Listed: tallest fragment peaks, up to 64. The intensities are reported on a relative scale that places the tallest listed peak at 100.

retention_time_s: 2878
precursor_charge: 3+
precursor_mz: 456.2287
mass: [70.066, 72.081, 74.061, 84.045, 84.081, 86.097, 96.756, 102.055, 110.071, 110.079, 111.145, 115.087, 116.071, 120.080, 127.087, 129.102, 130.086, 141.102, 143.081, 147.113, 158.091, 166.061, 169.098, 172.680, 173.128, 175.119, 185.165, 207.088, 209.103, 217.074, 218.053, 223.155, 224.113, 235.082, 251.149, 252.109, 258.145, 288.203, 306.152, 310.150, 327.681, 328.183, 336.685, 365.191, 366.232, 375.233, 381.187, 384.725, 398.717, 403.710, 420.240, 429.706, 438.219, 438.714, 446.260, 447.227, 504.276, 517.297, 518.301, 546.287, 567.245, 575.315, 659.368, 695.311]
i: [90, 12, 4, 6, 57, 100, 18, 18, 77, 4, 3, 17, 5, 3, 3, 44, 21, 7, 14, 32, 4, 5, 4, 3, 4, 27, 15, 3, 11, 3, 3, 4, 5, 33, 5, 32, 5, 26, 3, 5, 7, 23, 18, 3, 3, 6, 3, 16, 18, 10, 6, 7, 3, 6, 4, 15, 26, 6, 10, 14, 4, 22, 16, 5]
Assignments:
m/z 175.119: y1 +R
m/z 288.203: y2 +I
m/z 375.233: y3 +S
m/z 504.276: y4 +E
m/z 575.315: y5 +A
m/z 336.685: y6^2+ +P
m/z 310.150: b3 +TAH
m/z 381.187: b4 +A
m/z 567.245: b6 +GE
m/z 695.311: b8 +AG
m/z 158.091: y1-NH3
m/z 327.681: y6-H2O^2+
m/z 74.061: a1
m/z 141.102: PA-CO internal
m/z 169.098: PA internal
m/z 209.103: AH internal
m/z 70.066: immonium P
m/z 84.045: immonium E-H2O
m/z 86.097: immonium L/I
m/z 102.055: immonium E
m/z 110.071: immonium H
Suggested sequence: TAHAGEAGPAESIR
Est. probability: 99%
Not ruled out: nothing close
Modified residues: none | Monoisotopic mass: 1365.6637 Da | Precursor error: +0.4 ppm | Intensity explained: 48% | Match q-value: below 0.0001

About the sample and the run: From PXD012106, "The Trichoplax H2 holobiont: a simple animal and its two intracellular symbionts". The specimen is from Trichoplax sp. H2. The sample: material: whole animals. Protease used: trypsin. These are HCD spectra acquired on Q Exactive.